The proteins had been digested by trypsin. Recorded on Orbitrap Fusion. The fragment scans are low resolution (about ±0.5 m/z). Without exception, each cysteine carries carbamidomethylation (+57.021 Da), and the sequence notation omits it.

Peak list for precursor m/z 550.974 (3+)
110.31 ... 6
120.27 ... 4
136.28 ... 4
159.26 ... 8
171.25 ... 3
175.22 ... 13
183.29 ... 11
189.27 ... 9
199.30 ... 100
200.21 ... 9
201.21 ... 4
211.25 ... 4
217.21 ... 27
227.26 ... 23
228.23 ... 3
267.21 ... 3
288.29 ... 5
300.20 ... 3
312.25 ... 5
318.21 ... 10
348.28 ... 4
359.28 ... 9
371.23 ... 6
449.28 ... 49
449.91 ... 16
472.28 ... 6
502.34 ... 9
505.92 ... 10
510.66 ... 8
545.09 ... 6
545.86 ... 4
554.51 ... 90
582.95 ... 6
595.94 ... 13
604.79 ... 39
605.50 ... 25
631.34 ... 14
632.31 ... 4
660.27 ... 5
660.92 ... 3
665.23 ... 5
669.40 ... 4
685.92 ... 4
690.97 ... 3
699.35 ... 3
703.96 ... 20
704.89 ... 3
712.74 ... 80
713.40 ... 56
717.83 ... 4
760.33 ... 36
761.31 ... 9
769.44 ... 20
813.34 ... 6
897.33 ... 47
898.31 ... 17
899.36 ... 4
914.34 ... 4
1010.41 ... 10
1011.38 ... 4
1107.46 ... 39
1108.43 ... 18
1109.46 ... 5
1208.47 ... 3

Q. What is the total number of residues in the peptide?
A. 14 residues long.

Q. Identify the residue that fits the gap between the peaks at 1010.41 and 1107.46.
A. With a residue mass of 97.05, proline (P) matches the gap of 97.05.

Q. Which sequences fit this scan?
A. IISETPIHEETLLR (99%)

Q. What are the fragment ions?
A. y1 175.22; a2 199.30; b2 227.26; y2 288.29; y7++ 449.28; y4 502.34; y8++ 505.92; b9++ 510.66; y9++ 554.51; y10-H2O++ 595.94; y10++ 604.79; y5 631.34; y5 isotope 632.31; y11++ 669.40; y12-H2O++ 703.96; y12++ 712.74; y6 760.33; y6 isotope 761.31; y13++ 769.44; y7 897.33; y7 isotope 898.31; y8 1010.41; y8 isotope 1011.38; y9 1107.46; y9 isotope 1108.43; y10 1208.47

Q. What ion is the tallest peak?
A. m/z: 199.30 | Ion: a2 | Description: the first 2 residues (II), charge 1+, minus CO